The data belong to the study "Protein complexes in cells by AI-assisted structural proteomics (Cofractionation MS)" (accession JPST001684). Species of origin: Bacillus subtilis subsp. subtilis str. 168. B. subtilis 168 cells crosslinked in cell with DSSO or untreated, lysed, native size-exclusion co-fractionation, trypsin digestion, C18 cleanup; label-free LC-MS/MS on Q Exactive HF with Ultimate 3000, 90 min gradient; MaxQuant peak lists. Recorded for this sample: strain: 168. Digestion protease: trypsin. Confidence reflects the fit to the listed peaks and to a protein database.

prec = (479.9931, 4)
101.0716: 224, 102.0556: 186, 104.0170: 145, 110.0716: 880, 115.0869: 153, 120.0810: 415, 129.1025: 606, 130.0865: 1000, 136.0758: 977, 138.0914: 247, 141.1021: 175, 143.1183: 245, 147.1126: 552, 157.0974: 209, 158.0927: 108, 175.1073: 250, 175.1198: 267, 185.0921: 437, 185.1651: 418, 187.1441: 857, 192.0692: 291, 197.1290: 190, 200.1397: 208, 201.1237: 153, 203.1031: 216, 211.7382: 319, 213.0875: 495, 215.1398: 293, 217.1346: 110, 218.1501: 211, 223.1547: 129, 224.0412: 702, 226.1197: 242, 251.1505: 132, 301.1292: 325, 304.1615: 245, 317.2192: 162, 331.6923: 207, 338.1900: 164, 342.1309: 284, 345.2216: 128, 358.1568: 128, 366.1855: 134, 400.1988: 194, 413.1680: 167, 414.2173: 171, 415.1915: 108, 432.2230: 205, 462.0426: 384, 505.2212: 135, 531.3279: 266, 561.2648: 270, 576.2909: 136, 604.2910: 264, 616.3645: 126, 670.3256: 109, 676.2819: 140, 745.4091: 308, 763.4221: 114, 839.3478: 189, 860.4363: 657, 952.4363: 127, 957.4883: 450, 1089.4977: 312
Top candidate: TTIVYHIHIYDEQER
Confidence: 99%
Elemental formula: C86H129N23O27
Precursor mass error: +0.2 ppm
From protein: Putative esterase ComA2 (yuxO, P14205)
Location: 98-112
Protein's organism: Bacillus subtilis
Explained peaks:
101.0716  immonium Q
102.0556  immonium E
110.0716  immonium H
136.0758  immonium Y
158.0927  y(1)-NH3
175.1073  a(2)
175.1198  y(1)
185.0921  b(2)-H2O
203.1031  b(2)
304.1615  y(2)
400.1988  internal-VYH
414.2173  y(3)-H2O
415.1915  y(3)-NH3
432.2230  y(3)
561.2648  y(4)
670.3256  y(10)^2+
676.2819  y(5)
839.3478  y(6)
952.4363  y(7)
1089.4977  y(8)